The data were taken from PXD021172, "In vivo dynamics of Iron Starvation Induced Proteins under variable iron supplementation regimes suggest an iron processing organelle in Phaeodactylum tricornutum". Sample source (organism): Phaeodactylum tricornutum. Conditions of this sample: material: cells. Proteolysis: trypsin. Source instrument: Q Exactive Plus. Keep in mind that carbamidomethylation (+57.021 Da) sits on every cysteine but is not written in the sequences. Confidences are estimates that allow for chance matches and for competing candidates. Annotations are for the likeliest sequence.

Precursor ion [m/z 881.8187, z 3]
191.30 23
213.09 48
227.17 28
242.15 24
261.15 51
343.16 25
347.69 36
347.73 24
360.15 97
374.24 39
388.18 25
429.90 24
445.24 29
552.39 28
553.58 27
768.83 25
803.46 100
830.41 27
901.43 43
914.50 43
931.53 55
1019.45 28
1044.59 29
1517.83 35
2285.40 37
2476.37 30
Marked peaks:
  213.09 int PD
  227.17 int LL
  242.15 int LQ
  261.15 y_3
  360.15 int PDF
  374.24 y_4
  388.18 b_4
  803.46 y_9
  830.41 b_9
  901.43 b_10
  914.50 y_10-NH3
  931.53 y_10
  1044.59 y_11
Top candidate: SSNVSAVANALLPDFLLQGTSALLGGK
Match confidence: probable
Elemental formula: C117H195N31O38; Calculated mass: 2642.4279 Da; Mass error: +2.4 ppm; From protein: Nuclear pore complex protein Nup155 (PHATRDRAFT_35311, B7FY57); Protein positions: 340-366; Organism: Phaeodactylum tricornutum; Measured neutral mass: 2642.434 Da; Residues whose order the peaks leave open: S1-V4, S5-N9, L11-L16, G19-L23, G25-K27